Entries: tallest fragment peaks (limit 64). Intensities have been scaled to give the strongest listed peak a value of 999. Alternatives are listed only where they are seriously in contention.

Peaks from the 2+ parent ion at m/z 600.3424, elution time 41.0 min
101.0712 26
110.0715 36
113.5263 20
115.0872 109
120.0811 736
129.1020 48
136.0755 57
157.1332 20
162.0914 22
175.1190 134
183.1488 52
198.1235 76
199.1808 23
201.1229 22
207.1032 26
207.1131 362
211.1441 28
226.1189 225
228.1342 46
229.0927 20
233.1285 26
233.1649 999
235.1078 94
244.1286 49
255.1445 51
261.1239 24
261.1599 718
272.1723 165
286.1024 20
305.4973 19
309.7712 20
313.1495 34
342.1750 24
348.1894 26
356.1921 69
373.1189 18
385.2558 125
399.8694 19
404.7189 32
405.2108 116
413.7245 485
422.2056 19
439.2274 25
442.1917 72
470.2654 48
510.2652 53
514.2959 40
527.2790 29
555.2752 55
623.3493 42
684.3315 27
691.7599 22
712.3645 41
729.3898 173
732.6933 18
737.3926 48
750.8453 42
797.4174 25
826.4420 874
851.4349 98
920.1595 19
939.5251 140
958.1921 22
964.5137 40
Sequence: FLLPQSEIPR - 99%
Calculated mass: 1198.6710 Da
Mass error: -0.6 ppm
Backbone bonds with an ion: 7 of 9
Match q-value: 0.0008
Observed mass: 1198.670 Da
Fragment assignments: immonium Q 101.0712, immonium F 120.0811, y1 175.1190, LP-CO internal 183.1488, PQ-CO internal 198.1235, LP internal 211.1441, PQ internal 226.1189, a2 233.1649, y2-NH3 255.1445, b2 261.1599, y2 272.1723, PQS internal 313.1495, y6-H2O^2+ 356.1921, y3 385.2558, y7-H2O^2+ 404.7189, y7-NH3^2+ 405.2108, y7^2+ 413.7245, PQSE internal 442.1917, y8^2+ 470.2654, y4 514.2959, PQSEI internal 555.2752, y6-NH3 712.3645, y6 729.3898, b7-H2O 797.4174, y7 826.4420, y8 939.5251

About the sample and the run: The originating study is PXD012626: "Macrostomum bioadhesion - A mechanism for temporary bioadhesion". organism=Macrostomum lignano. Conditions of this sample: strain: DV1. Proteins were digested with trypsin. Setup: Q Exactive, HCD.